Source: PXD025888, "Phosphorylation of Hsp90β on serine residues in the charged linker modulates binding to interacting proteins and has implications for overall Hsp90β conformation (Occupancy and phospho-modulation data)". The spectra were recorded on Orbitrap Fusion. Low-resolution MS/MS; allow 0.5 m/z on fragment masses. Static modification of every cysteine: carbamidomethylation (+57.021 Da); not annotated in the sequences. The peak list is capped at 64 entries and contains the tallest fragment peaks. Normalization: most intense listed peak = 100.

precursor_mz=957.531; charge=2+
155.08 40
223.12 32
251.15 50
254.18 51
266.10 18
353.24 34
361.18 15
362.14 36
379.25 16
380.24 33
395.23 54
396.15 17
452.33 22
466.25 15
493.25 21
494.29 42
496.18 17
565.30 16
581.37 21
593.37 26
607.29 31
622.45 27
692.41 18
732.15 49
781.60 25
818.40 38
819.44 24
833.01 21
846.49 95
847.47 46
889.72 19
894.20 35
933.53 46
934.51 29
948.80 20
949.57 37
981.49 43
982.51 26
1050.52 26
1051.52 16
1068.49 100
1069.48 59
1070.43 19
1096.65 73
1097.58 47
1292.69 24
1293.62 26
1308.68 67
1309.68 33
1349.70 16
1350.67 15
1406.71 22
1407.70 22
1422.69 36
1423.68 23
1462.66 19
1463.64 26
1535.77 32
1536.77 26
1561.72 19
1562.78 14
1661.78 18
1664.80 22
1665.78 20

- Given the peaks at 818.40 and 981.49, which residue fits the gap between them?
  Spacing 163.09 -> tyrosine (Y), residue mass 163.06.

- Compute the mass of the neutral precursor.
  Result 1913.047 Da; calc: (m/z − 1.00728) × 2.

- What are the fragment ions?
  155.08 = y1 +K[Label:13C(6)15N(2)]; 254.18 = y2 +V; 353.24 = y3 +V; 452.33 = y4 +V; 581.37 = y5 +E; 846.49 = y8 +PPA; 933.53 = y9 +S; 1096.65 = y10 +Y; 1292.69 = y12 +PV; 1349.70 = y13 +G; 1406.71 = y14 +G; 1535.77 = y15 +E; 1664.80 = y16 +E; 833.01 = y16++; 889.72 = y17++ +L; 379.25 = b3 +K[Label:13C(6)15N(2)]LE; 565.30 = b5 +EG; 622.45 = b6 +G; 818.40 = b8 +PV; 981.49 = b9 +Y; 1068.49 = b10 +S; 1462.66 = b14; 1561.72 = b15 +V; 781.60 = b15++; 361.18 = b3-H2O; 362.14 = b3-NH3; 1050.52 = b10-H2O; 948.80 = p-H2O++; 819.44 = b8 isotope; 847.47 = y8 isotope; 934.51 = y9 isotope; 982.51 = b9 isotope; 1069.48 = b10 isotope; 1097.58 = y10 isotope; 1350.67 = y13 isotope; 1407.70 = y14 isotope; 1536.77 = y15 isotope; 1562.78 = b15 isotope; 1665.78 = y16 isotope

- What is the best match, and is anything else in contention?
  K[Label:13C(6)15N(2)]LEEGGPVYSPPAEVVVK[Label:13C(6)15N(2)]
Match confidence: secure

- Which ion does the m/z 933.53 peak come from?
  The peak at m/z 933.53 is assigned to y9, which represents the last 9 residues (SPPAEVVVK), charge 1+.